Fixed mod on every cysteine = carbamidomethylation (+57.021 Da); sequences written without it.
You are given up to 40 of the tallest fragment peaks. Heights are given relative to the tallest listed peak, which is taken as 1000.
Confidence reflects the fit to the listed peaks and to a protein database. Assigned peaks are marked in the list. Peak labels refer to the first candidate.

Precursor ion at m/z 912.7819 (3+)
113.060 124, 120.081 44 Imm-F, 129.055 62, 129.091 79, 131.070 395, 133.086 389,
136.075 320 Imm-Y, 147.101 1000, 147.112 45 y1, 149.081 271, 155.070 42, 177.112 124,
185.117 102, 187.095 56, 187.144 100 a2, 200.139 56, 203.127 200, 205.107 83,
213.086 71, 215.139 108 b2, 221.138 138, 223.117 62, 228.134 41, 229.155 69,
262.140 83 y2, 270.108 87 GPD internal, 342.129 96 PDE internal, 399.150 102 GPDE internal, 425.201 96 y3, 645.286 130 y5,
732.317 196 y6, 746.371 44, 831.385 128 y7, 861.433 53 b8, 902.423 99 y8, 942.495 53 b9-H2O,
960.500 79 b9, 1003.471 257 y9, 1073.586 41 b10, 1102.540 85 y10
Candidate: TLLGAEEFVLGPDEYVTAVSGYYDK
Probability correct: 99%
Elemental formula: C126H186N26O42
Calculated mass: 2735.3218 Da
Precursor mass error: +0.8 ppm
Bond coverage: 13 of 24
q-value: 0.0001
Precursor neutral mass: 2735.324 Da
Stretches of unproven order: T1-L2, L3-F8, G11-Y15, G21-Y22

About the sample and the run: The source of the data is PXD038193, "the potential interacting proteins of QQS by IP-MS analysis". Species sampled: Arabidopsis thaliana. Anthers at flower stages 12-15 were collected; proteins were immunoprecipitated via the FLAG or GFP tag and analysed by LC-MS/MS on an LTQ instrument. Recorded for this sample: material: anthers; time: flower stage 12-15; genotype: QQS overexpression (35S:QQS-GFP); extract: anti-GFP immunoprecipitation. The proteins underwent trypsin digestion. Data were collected with HCD fragmentation on LTQ.